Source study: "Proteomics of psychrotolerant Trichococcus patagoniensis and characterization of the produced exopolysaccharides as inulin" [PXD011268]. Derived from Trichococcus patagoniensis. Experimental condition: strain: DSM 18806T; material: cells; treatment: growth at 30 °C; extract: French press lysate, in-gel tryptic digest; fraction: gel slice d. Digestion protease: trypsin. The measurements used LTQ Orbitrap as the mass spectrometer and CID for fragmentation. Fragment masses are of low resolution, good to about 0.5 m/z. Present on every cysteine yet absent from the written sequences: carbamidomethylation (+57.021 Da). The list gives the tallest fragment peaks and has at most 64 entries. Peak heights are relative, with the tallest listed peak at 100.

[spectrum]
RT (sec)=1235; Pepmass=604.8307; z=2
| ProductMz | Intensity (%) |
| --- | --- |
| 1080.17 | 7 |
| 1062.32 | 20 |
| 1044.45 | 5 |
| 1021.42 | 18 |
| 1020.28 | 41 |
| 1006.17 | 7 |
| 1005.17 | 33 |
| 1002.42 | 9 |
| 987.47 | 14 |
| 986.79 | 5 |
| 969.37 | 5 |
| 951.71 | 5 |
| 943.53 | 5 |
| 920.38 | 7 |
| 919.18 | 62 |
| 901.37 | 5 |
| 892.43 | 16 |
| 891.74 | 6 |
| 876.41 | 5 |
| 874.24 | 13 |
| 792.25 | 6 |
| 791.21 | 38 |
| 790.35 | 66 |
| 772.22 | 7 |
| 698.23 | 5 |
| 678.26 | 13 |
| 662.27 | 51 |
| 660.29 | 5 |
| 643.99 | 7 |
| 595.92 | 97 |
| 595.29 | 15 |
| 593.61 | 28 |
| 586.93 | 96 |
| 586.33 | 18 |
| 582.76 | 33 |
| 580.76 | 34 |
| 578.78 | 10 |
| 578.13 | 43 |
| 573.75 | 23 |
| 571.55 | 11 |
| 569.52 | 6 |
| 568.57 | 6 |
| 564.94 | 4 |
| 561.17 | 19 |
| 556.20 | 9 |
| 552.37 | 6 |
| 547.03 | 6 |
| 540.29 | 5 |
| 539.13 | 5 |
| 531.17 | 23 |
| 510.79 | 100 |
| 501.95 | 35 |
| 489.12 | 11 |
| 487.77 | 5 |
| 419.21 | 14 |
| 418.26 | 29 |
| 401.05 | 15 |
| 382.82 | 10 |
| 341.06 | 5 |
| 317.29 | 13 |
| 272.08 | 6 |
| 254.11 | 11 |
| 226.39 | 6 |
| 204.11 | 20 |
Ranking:
#1 STTEKMITLGK, 99%
Modified residues: none
Explained intensity: 56%
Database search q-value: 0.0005
Protein match: Large ribosomal subunit protein bL17 (rplQ, A0A2T5IP66)
Taxon: Trichococcus patagoniensis
Observed mass: 1207.647 Da
Residues the ladder does not order: none
What each peak is: y2 at 204.11 | y3 at 317.29 | y4 at 418.26 | y5 at 531.17 | y6 at 662.27 | y7 at 790.35 | y8 at 919.18 | y9 at 1020.28 | y9^2 at 510.79 | y10^2 at 561.17 | b5 at 547.03 | b6 at 678.26 | b8 at 892.43 | b9 at 1005.17 | b10 at 1062.32 | y7-18 at 772.22 | y8-18 at 901.37 | y9-18 at 1002.42 | b3-18 at 272.08 | b6-18 at 660.29 | b8-18 at 874.24 | b9-18 at 987.47 | b10-18 at 1044.45 | b4-18 or y4-17 at 401.05 | prec-18^2 at 595.92 | b9 13C at 1006.17 | y9 13C at 1021.42